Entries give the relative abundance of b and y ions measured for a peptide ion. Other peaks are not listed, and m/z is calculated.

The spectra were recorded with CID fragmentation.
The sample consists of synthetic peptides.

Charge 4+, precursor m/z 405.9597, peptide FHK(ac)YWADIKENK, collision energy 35
#1 147.113 ... 10 y1
#2 249.473 ... 10 y6^3
#3 259.650 ... 10 y4^2
#4 261.156 ... 40 y2
#5 273.152 ... 10 y7^3
#6 285.135 ... 50 b2
#7 309.655 ... 20 b4^2
#8 316.192 ... 999 y5^2
#9 335.178 ... 20 y8^3
#10 373.706 ... 80 y6^2
#11 390.198 ... 40 y3
#12 438.214 ... 70 b6^2
#13 446.235 ... 70 y10^3
#14 454.228 ... 30 b10^3
#15 455.240 ... 60 b3
#16 491.921 ... 40 y11^3
#17 495.727 ... 460 b7^2
#18 502.264 ... 410 y8^2
#19 518.293 ... 40 y4
#20 552.269 ... 30 b8^2
#21 583.796 ... 20 y9^2
#22 618.303 ... 100 b4
#23 746.404 ... 10 y6
#24 804.383 ... 50 b5

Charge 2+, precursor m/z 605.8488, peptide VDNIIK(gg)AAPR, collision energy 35
#1 175.119 ... 50 y1
#2 215.103 ... 30 b2
#3 272.172 ... 689 y2
#4 329.146 ... 200 b3
#5 343.209 ... 509 y3
#6 385.238 ... 160 y6^2
#7 399.229 ... 20 b6^2
#8 414.246 ... 929 y4
#9 434.748 ... 20 b7^2
#10 441.780 ... 40 y7^2
#11 442.230 ... 320 b4
#12 470.267 ... 20 b8^2
#13 498.801 ... 509 y8^2
#14 518.793 ... 50 b9^2
#15 555.314 ... 360 b5
#16 556.315 ... 220 y9^2
#17 656.384 ... 779 y5
#18 769.468 ... 999 y6
#19 797.452 ... 310 b6
#20 868.489 ... 280 b7
#21 882.552 ... 120 y7
#22 939.526 ... 669 b8
#23 996.595 ... 30 y8
#24 1036.579 ... 60 b9

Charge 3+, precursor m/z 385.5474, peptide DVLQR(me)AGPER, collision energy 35
#1 215.103 ... 120 b2
#2 313.685 ... 20 b5^2
#3 328.187 ... 20 b3
#4 349.203 ... 20 b6^2
#5 350.198 ... 30 y6^2
#6 377.714 ... 40 b7^2
#7 401.214 ... 30 y3
#8 414.228 ... 120 y7^2
#9 458.236 ... 20 y4
#10 470.770 ... 999 y8^2
#11 529.273 ... 20 y5

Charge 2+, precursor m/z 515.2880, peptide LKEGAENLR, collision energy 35
#1 242.186 ... 160 b2
#2 371.229 ... 120 b3
#3 402.246 ... 60 y3
#4 428.250 ... 10 b4
#5 458.746 ... 290 y8^2
#6 499.287 ... 30 b5
#7 531.289 ... 60 y4
#8 602.326 ... 40 y5
#9 628.330 ... 20 b6
#10 659.347 ... 340 y6
#11 788.390 ... 999 y7
#12 855.457 ... 10 b8

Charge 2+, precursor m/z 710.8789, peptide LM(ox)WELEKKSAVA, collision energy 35
#1 261.127 ... 100 b2
#2 447.206 ... 60 b3
#3 475.287 ... 100 y5
#4 537.786 ... 30 b8^2
#5 576.249 ... 130 b4
#6 580.819 ... 280 y10^2
#7 603.382 ... 190 y6
#8 616.821 ... 290 b10^2
#9 654.337 ... 80 y11^2
#10 666.355 ... 999 b11^2
#11 689.333 ... 100 b5
#12 732.425 ... 90 y7
#13 818.375 ... 80 b6
#14 845.509 ... 160 y8
#15 946.470 ... 30 b7
#16 974.552 ... 50 y9
#17 1074.565 ... 70 b8
#18 1160.631 ... 180 y10
#19 1161.597 ... 100 b9
#20 1232.634 ... 40 b10

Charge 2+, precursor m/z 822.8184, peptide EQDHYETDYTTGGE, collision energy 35
#1 262.103 ... 120 y3
#2 363.151 ... 400 y4
#3 464.199 ... 529 y5
#4 510.194 ... 20 b4
#5 591.223 ... 80 b9^2
#6 627.262 ... 360 y6
#7 641.747 ... 50 b10^2
#8 673.258 ... 60 b5
#9 692.270 ... 110 b11^2
#10 694.268 ... 60 y12^2
#11 720.781 ... 240 b12^2
#12 742.289 ... 190 y7
#13 749.292 ... 729 b13^2
#14 758.297 ... 80 y13^2
#15 802.300 ... 260 b6
#16 843.337 ... 200 y8
#17 903.348 ... 210 b7
#18 972.379 ... 40 y9
#19 1018.375 ... 460 b8
#20 1135.443 ... 50 y10
#21 1181.438 ... 999 b9
#22 1272.501 ... 20 y11
#23 1282.486 ... 619 b10
#24 1383.534 ... 320 b11
#25 1387.528 ... 20 y12
#26 1440.555 ... 50 b12
#27 1497.576 ... 30 b13

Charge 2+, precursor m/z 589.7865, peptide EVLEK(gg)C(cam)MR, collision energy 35
#1 175.119 ... 40 y1
#2 229.118 ... 80 b2
#3 306.159 ... 80 y2
#4 342.202 ... 30 b3
#5 354.668 ... 30 y4^2
#6 419.189 ... 160 y5^2
#7 466.190 ... 340 y3
#8 471.245 ... 50 b4
#9 475.731 ... 999 y6^2
#10 502.731 ... 20 b7^2
#11 525.265 ... 80 y7^2
#12 708.328 ... 400 y4
#13 713.383 ... 40 b5
#14 837.371 ... 310 y5
#15 873.413 ... 20 b6
#16 950.455 ... 200 y6
#17 1004.454 ... 50 b7

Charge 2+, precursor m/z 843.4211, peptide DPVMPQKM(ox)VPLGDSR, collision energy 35
#1 262.151 ... 40 y2
#2 312.155 ... 20 b3
#3 443.196 ... 20 b4
#4 622.327 ... 130 y11^2
#5 644.336 ... 70 y6
#6 687.847 ... 100 y12^2
#7 737.381 ... 40 y13^2
#8 743.405 ... 20 y7
#9 785.908 ... 999 y14^2
#10 890.440 ... 20 y8
#11 1018.535 ... 10 y9
#12 1042.506 ... 20 b9
#13 1243.646 ... 110 y11
#14 1309.664 ... 20 b12
#15 1424.691 ... 60 b13

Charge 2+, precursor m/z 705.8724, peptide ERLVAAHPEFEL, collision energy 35
#1 286.151 ... 10 b2
#2 389.222 ... 40 b7^2
#3 408.213 ... 30 y3
#4 437.748 ... 20 b8^2
#5 498.303 ... 50 b4
#6 502.270 ... 220 b9^2
#7 569.341 ... 40 b5
#8 575.804 ... 290 b10^2
#9 634.308 ... 509 y5
#10 640.378 ... 999 b6
#11 641.351 ... 230 y11^2
#12 771.367 ... 70 y6
#13 777.437 ... 859 b7
#14 842.404 ... 40 y7
#15 874.489 ... 20 b8
#16 913.441 ... 40 y8
#17 1003.532 ... 50 b9
#18 1012.510 ... 10 y9
#19 1125.594 ... 20 y10
#20 1150.600 ... 100 b10
#21 1281.695 ... 40 y11

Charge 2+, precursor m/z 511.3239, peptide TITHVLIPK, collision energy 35
#1 147.113 ... 30 y1
#2 215.139 ... 400 b2
#3 227.126 ... 30 b4^2
#4 244.166 ... 420 y2
#5 276.661 ... 10 b5^2
#6 316.187 ... 30 b3
#7 333.203 ... 40 b6^2
#8 353.734 ... 60 y6^2
#9 357.250 ... 120 y3
#10 389.745 ... 250 b7^2
#11 404.258 ... 999 y7^2
#12 438.271 ... 30 b8^2
#13 453.246 ... 30 b4
#14 460.800 ... 60 y8^2
#15 470.334 ... 70 y4
#16 552.314 ... 70 b5
#17 569.402 ... 120 y5
#18 665.398 ... 450 b6
#19 706.461 ... 140 y6
#20 778.482 ... 949 b7
#21 807.509 ... 559 y7
#22 875.535 ... 80 b8

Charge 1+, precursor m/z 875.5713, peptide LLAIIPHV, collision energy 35
#1 255.145 ... 40 y2
#2 298.213 ... 40 b3
#3 352.198 ... 999 y3
#4 411.297 ... 140 b4
#5 465.282 ... 40 y4
#6 524.381 ... 80 b5
#7 621.433 ... 20 b6
#8 649.403 ... 40 y6
#9 758.492 ... 140 b7